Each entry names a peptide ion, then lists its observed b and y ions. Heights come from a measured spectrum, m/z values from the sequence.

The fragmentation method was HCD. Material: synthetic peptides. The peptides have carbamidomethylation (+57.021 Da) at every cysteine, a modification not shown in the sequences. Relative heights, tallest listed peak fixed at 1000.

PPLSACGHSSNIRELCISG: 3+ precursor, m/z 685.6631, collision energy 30
163.071;510 [y2]
276.155;53 [y3]
395.229;49 [b4]
410.692;229 [b8^2]
454.208;133 [b9^2]
531.274;105 [y9^2]
549.270;37 [y5]
554.746;39 [b11^2]
611.288;46 [b12^2]
626.297;80 [b6]
689.338;70 [b13^2]
753.860;121 [b14^2]
810.402;188 [b15^2]
820.377;47 [b8]
834.414;78 [y7]
874.396;138 [y16^2]
890.417;1000 [b16^2]
930.938;42 [y17^2]
946.959;161 [b17^2]
979.465;215 [y18^2]
1061.541;98 [y9]
1148.573;144 [y10]
1235.605;160 [y11]

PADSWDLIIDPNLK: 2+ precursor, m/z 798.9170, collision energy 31
147.113;37 [y1]
169.097;118 [b2]
260.197;63 [y2]
284.124;243 [b3]
371.156;159 [b4]
374.240;38 [y3]
471.293;1000 [y4]
557.235;41 [b5]
586.320;180 [y5]
672.262;235 [b6]
699.404;202 [y6]
785.346;146 [b7]
812.488;183 [y7]
898.430;99 [b8]
925.572;147 [y8]
1011.515;23 [b9]
1040.599;205 [y9]
1126.542;70 [b10]
1226.678;86 [y10]
1313.710;59 [y11]
1428.737;81 [y12]
1499.774;44 [y13]

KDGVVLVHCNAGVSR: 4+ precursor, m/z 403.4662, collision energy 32
175.119;413 [y1]
181.113;21 [y3^2]
244.129;368 [b2]
262.151;844 [y2]
301.151;31 [b3]
361.219;392 [y3]
400.219;457 [b4]
418.241;1000 [y4]
424.753;91 [b8^2]
450.709;357 [y8^2]
489.278;115 [y5]
499.287;278 [b5]
500.243;82 [y9^2]
504.768;152 [b9^2]
556.785;41 [y10^2]
561.790;280 [b10^2]
597.308;25 [b11^2]
603.321;137 [y6]
612.372;89 [b6]
711.440;137 [b7]
763.352;381 [y7]
848.499;109 [b8]
900.410;98 [y8]

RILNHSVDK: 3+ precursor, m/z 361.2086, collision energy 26
147.113;610 [y1]
262.140;164 [y2]
270.192;125 [b2]
293.153;110 [y5^2]
317.693;201 [b5^2]
361.208;1000 [y3]
361.209;1000 [b6^2]
383.277;124 [b3]
448.240;242 [y4]
468.257;247 [b8^2]
497.319;464 [b4]
585.299;43 [y5]
634.378;57 [b5]

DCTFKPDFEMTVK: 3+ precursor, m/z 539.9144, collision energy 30
147.113;245 [y1]
246.181;36 [y2]
276.065;231 [b2]
347.229;40 [y3]
478.269;188 [y4]
483.734;138 [y8^2]
547.781;323 [y9^2]
607.312;122 [y5]
621.315;126 [y10^2]
671.839;441 [y11^2]
749.329;95 [b6]
751.855;107 [y12^2]
754.380;126 [y6]
869.407;76 [y7]
966.460;1000 [y8]
1094.555;75 [y9]

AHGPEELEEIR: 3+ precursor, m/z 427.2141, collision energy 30
175.119;281 [y1]
209.103;207 [b2]
246.614;14 [b5^2]
266.125;102 [b3]
288.203;428 [y2]
311.135;27 [b6^2]
330.190;27 [y5^2]
363.178;10 [b4]
367.677;13 [b7^2]
417.246;557 [y3]
492.220;239 [b5]
546.288;1000 [y4]
553.262;11 [b10^2]
621.263;691 [b6]
659.372;273 [y5]
734.347;118 [b7]
788.415;41 [y6]
863.389;12 [b8]

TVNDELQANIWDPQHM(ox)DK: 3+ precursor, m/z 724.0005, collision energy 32
147.113;76 [y1]
201.123;472 [b2]
262.140;41 [y2]
315.166;45 [b3]
386.176;126 [y6^2]
409.175;113 [y3]
430.193;43 [b4]
443.690;31 [y7^2]
536.729;55 [y8^2]
546.234;165 [y4]
559.236;37 [b5]
593.271;52 [y9^2]
650.293;59 [y10^2]
672.320;48 [b6]
674.293;36 [y5]
685.812;96 [y11^2]
749.841;84 [y12^2]
771.345;1000 [y6]
800.378;20 [b7]
806.383;120 [y13^2]
870.904;61 [y14^2]
871.416;80 [b8]
881.413;51 [b15^2]
886.372;304 [y7]
928.418;63 [y15^2]
985.439;225 [y16^2]
985.458;225 [b9]
1072.452;402 [y8]
1098.543;19 [b10]
1185.536;104 [y9]
1299.579;121 [y10]
1370.616;125 [y11]
1498.674;33 [y12]

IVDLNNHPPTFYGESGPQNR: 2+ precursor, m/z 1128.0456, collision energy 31
175.119;120 [y1]
328.187;85 [b3]
555.314;37 [b5]
571.295;50 [y5]
658.327;99 [y6]
669.357;96 [b6]
725.341;407 [y13^2]
793.871;95 [y14^2]
806.416;368 [b7]
844.391;70 [y8]
850.892;44 [y15^2]
903.468;52 [b8]
907.914;39 [y16^2]
964.456;179 [y17^2]
1007.454;56 [y9]
1021.969;64 [y18^2]
1071.504;46 [y19^2]
1154.522;37 [y10]
1352.623;156 [y12]
1449.676;1000 [y13]

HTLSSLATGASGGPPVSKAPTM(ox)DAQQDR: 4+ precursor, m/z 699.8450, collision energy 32
175.119;476 [y1]
239.114;117 [b2]
352.198;74 [b3]
355.695;88 [b7^2]
434.730;132 [b9^2]
439.230;120 [b4]
470.248;216 [b10^2]
513.764;97 [b11^2]
520.588;521 [y14^3]
526.262;181 [b5]
539.235;284 [y9^2]
546.263;187 [y4]
552.939;765 [y15^3]
570.786;84 [b13^2]
617.300;443 [y5]
619.312;89 [b14^2]
638.801;221 [y11^2]
639.346;221 [b6]
667.839;108 [b15^2]
682.317;814 [y12^2]
710.383;332 [b7]
731.851;283 [y13^2]
732.327;359 [y6]
780.378;1000 [y14^2]
828.904;734 [y15^2]
857.415;237 [y16^2]
868.452;227 [b9]
885.926;437 [y17^2]
929.442;310 [y18^2]
939.489;136 [b10]
1077.463;774 [y9]
1140.564;133 [b13]
1148.500;197 [y10]

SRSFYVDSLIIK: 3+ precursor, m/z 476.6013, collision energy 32
147.113;147 [y1]
244.140;25 [b2]
260.197;218 [y2]
321.156;11 [b5^2]
331.172;55 [b3]
373.281;114 [y3]
471.719;8 [b8^2]
478.241;545 [b4]
486.365;56 [y4]
573.397;178 [y5]
641.304;1000 [b5]
688.424;585 [y6]
740.373;54 [b6]
787.492;146 [y7]
855.400;41 [b7]
942.432;18 [b8]
950.556;7 [y8]
1055.516;18 [b9]

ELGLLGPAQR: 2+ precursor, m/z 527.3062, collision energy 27
175.119;107 [y1]
243.134;128 [b2]
300.155;145 [b3]
321.190;36 [y6^2]
413.239;154 [b4]
471.267;428 [y4]
528.289;1000 [y5]
641.373;490 [y6]
754.457;59 [y7]
811.478;286 [y8]

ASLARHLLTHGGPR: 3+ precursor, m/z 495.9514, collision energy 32
159.076;203 [b2]
175.119;197 [y1]
262.140;693 [y5^2]
272.172;73 [y2]
312.664;318 [y6^2]
318.682;239 [b6^2]
329.193;56 [y3]
375.224;551 [b7^2]
386.215;923 [y4]
431.767;181 [b8^2]
499.299;135 [b5]
523.274;629 [y5]
572.328;46 [y10^2]
607.841;423 [b12^2]
607.847;423 [y11^2]
624.321;1000 [y6]
636.358;677 [b6]
664.389;554 [y12^2]
707.905;600 [y13^2]
737.405;344 [y7]
850.489;43 [y8]
862.526;207 [b8]
963.573;135 [b9]